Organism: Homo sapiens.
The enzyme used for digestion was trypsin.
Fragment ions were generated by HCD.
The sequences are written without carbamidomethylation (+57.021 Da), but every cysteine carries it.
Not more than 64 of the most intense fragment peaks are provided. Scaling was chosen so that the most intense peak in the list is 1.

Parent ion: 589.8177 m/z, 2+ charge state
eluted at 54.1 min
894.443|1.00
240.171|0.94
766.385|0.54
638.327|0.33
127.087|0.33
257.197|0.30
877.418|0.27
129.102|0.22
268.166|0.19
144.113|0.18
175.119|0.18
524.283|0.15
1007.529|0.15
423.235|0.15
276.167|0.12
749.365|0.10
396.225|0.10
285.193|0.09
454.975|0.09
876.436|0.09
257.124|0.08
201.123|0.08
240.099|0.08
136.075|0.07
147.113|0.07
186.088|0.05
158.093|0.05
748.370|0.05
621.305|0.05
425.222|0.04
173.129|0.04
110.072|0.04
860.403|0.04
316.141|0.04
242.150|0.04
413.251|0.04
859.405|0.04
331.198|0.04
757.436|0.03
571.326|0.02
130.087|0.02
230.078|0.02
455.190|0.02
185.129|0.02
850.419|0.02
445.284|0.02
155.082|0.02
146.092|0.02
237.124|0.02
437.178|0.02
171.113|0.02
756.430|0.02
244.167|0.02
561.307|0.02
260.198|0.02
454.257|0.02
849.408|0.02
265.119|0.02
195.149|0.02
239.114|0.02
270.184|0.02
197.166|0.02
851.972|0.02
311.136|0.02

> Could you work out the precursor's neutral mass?
Computed: 1177.621 Da. Method: (m/z − 1.00728) × 2.

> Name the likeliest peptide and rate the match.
{"(+43.01)-KIQQNTFTR": "almost certain, 99%"}

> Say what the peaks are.
- y1, 175.119
- y2, 276.167
- y3, 423.235
- y4, 524.283
- y5, 638.327
- y6, 766.385
- y7, 894.443
- y8, 1007.529
- b2, 285.193
- b3, 413.251
- y1-NH3, 158.093
- y5-NH3, 621.305
- y6-H2O, 748.370
- y6-NH3, 749.365
- y7-H2O, 876.436
- y7-NH3, 877.418
- b2-NH3, 268.166
- b3-NH3, 396.225
- a1, 144.113
- a2, 257.197
- int(IQ), 242.150
- int(QQ), 257.124

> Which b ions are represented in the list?
b2 and b3.